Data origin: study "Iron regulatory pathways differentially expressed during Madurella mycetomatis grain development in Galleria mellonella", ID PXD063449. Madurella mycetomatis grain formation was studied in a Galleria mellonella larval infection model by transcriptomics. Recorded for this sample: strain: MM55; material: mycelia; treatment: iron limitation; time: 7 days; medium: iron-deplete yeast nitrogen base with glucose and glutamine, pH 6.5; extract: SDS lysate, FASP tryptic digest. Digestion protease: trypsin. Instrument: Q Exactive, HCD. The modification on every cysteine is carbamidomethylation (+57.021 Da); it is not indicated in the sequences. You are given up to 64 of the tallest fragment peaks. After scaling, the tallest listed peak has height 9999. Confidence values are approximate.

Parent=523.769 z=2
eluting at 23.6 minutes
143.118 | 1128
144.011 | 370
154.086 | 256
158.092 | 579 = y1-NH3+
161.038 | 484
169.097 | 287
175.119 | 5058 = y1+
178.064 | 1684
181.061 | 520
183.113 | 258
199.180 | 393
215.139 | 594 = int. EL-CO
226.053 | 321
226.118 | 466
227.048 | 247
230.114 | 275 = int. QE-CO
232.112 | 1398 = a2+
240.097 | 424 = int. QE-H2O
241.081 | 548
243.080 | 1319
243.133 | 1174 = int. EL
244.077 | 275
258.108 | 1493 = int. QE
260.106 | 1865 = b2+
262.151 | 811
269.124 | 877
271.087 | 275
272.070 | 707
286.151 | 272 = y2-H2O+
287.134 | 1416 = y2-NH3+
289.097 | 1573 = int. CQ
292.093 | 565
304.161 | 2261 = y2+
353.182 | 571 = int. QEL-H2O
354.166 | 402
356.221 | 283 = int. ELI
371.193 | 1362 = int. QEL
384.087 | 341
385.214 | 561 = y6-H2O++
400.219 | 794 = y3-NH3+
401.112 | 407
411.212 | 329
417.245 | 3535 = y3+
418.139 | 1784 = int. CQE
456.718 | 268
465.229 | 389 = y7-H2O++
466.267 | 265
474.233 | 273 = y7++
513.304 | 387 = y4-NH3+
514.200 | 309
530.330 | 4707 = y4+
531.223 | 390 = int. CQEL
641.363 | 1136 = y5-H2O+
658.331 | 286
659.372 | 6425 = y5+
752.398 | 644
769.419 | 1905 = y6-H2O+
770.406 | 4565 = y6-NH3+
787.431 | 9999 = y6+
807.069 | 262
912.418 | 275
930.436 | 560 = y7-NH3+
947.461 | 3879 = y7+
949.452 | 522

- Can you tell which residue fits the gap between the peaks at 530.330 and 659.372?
  The spacing comes out at 129.042. That corresponds to glutamate (E), residue mass 129.043.

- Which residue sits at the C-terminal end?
  Arginine, i.e. R.

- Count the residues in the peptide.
  8 amino acid residues.

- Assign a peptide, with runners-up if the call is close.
  VCQELIER
ID confidence: 99%

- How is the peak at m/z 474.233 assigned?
  Peak m/z 474.233 -> y7++: the last 7 residues (CQELIER), charge 2+.

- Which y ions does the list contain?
  y1, y2, y3, y4, y5, y6 and y7.

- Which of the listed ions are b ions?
  b2.